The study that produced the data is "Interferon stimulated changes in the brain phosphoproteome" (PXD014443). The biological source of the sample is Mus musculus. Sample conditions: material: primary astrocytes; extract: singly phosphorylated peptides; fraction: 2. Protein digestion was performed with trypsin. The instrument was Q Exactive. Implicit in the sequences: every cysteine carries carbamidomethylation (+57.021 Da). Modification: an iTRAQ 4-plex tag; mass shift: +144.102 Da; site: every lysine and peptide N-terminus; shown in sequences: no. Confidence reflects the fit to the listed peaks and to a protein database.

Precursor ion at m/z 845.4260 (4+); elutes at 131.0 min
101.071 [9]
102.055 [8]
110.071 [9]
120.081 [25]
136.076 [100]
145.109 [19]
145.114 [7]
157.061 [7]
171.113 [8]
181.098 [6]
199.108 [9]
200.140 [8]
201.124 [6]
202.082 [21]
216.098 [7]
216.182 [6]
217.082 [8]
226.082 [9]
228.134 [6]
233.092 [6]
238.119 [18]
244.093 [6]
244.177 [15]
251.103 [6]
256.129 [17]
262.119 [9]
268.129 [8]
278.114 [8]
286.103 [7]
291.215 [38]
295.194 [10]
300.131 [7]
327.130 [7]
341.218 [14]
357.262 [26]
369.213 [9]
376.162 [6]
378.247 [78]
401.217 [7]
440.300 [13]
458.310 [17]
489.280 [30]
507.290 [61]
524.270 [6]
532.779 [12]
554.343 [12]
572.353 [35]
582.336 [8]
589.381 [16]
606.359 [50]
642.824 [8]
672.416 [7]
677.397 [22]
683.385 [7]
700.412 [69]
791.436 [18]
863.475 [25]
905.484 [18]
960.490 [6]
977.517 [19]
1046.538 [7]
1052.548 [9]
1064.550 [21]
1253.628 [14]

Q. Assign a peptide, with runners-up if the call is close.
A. VITNQYNSPTGLYSSENISNFNNAVESK
Estimated probability: 99%
Also possible: nothing close

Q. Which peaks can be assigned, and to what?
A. Q immonium at 101.071, E immonium at 102.055, F immonium at 120.081, Y immonium at 136.076, whole tag at 145.109, internal GL at 171.113, internal PT-H2O at 181.098, internal PT at 199.108, internal NI-CO at 200.140, internal IS at 201.124, internal NS at 202.082, internal TN at 216.098, a1 at 216.182, internal SE at 217.082, internal EN-H2O at 226.082, internal NI at 228.134, internal YS-H2O at 233.092, internal PTG-H2O at 238.119, internal EN at 244.093, b1 at 244.177, internal YS at 251.103, internal PTG at 256.129, internal NF at 262.119, internal YN at 278.114, y1 at 291.215, internal NNA at 300.131, b2 at 357.262, internal PTGL at 369.213, internal NFN at 376.162, y2 at 378.247, b3-H2O at 440.300, b3 at 458.310, y3-H2O at 489.280, y3 at 507.290, b4-H2O at 554.343, b4 at 572.353, y4 at 606.359, a5 at 672.416, y5 at 677.397, b5-NH3 at 683.385, b5 at 700.412, y6 at 791.436, b6 at 863.475, y7 at 905.484, b7-NH3 at 960.490, b7 at 977.517, b8-H2O at 1046.538, y8 at 1052.548, b8 at 1064.550, y10 at 1253.628